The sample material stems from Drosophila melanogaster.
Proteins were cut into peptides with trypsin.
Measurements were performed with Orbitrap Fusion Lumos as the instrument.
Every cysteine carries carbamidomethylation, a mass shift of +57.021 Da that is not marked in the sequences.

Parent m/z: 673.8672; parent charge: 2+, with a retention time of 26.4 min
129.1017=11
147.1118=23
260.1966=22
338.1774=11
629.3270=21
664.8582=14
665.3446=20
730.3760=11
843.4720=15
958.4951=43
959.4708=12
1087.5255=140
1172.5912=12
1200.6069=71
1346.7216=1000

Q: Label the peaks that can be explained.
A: 147.1118 = y1, 260.1966 = y2, 629.3270 = b6, 730.3760 = b7, 843.4720 = b8, 958.4951 = b9, 1087.5255 = b10, 1200.6069 = b11, 129.1017 = y1-H2O, 1172.5912 = y11-H2O, 664.8582 = precursor-H2O 2+, 665.3446 = precursor-NH3 2+, 1346.7216 = precursor

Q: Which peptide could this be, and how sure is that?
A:
1. RSTQGVTLDEIK (confidence 99%)

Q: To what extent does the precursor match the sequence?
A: The expected m/z is 673.8673, making the error -0.2 ppm.

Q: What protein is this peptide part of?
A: Protein phosphatase 1 regulatory subunit 12B (Mbs, M9NEB2), residues 633 to 644; the same sequence is also encoded elsewhere (other genes: 1).